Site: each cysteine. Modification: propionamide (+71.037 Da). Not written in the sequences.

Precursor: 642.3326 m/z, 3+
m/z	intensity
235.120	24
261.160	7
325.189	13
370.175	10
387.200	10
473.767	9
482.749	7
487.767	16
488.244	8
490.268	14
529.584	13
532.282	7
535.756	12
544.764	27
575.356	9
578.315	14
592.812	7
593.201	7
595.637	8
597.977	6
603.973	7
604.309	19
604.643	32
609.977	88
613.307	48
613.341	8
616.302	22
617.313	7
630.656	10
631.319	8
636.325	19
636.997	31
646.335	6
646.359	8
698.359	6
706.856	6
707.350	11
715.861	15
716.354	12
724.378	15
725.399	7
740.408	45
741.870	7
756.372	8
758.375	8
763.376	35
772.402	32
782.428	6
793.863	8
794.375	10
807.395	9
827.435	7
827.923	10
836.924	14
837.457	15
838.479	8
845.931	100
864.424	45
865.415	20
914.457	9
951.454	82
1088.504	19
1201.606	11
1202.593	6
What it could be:
- PHFLTQLHSTFQTPDR (confidence 0.99)
PTMs: none
Source protein: Protein kinase C gamma type (PRKCG, P05129)
Position in protein: 414-429
Organism: Homo sapiens
Order taken from the database: T5-Q6, P14-R16
Ions assigned: {"y_14++": 845.93, "y_15+++": 609.98, "y_8+": 951.45, "y_7+": 864.42, "y_6+": 763.38, "y_13++": 772.40, "y_9++": 544.76, "b_2+": 235.12, "y_5+": 616.30, "y_9+": 1088.50, "precursor-H2O+++": 636.33, "b_8++": 487.77, "b_7+": 837.46, "b_6+": 724.38, "y_12++": 715.86, "y_14-H2O++": 836.92, "int. FLTQ": 490.27, "b_5-H2O+": 578.32, "y_9-H2O++": 535.76, "y_10+": 1201.61, "b_6-NH3+": 707.35, "y_3-NH3+": 370.18, "y_3+": 387.20, "y_15++": 914.46, "y_4+": 488.24, "int. FL": 261.16, "y_12-H2O++": 706.86, "b_11-H2O++": 646.34}

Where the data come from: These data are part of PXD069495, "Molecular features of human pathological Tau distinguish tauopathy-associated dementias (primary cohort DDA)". Derived from Homo sapiens. Proteolysis was carried out with trypsin. MS/MS acquired on timsTOF Pro.